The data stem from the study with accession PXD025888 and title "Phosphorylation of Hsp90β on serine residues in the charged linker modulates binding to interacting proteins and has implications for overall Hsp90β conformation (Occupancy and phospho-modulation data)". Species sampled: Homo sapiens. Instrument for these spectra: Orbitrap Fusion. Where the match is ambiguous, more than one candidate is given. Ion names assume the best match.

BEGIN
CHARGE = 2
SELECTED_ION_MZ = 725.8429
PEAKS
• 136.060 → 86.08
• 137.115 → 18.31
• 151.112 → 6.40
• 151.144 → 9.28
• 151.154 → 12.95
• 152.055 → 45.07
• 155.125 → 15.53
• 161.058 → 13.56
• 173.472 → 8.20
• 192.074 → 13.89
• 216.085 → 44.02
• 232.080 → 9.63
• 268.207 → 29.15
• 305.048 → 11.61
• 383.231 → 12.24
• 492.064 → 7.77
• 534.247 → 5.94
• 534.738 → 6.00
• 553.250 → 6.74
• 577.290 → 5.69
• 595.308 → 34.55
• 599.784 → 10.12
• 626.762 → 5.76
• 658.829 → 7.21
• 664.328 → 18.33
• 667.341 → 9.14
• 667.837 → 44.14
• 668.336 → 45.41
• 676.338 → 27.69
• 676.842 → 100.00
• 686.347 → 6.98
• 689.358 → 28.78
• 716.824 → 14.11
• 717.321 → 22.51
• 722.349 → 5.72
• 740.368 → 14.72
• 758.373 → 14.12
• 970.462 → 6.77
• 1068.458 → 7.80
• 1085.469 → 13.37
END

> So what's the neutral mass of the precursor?
By the relation M = (m/z − 1.00728) × 2, M is 1449.671 Da.

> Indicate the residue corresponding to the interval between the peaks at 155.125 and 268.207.
Observed difference: 113.082. Matching residue: leucine or isoleucine (L/I). Residue mass: 113.084.

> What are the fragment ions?
155.125 → y1
268.207 → y2
383.231 → y3
595.308 → y5
553.250 → b4
689.358 → b5
137.115 → y1-H2O
577.290 → y5-H2O
664.328 → y6-H3PO4
758.373 → b6-H3PO4
970.462 → b8-H3PO4
1085.469 → b9-H3PO4
599.784 → b10-H3PO4 2+
676.842 → precursor-H3PO4 2+
716.824 → precursor-H2O 2+
717.321 → precursor-NH3 2+

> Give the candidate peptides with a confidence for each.
QR[Label:13C(6)15N(4)]EEK[Label:13C(6)15N(2)]S[Phospho]PDDLK[Label:13C(6)15N(2)]
Conf.: 99%

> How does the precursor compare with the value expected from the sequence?
From the calculated m/z, 725.8428, an error of +0.1 ppm follows.

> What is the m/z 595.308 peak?
What appears at m/z 595.308 is y5, namely the last 5 residues (PDDLK), charge 1+.

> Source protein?
M-phase phosphoprotein 8 (MPHOSPH8, Q99549), residues 159 to 169.

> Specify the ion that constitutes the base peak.
The peak at m/z 676.842 is precursor-H3PO4 2+: the whole peptide after loss of phosphoric acid.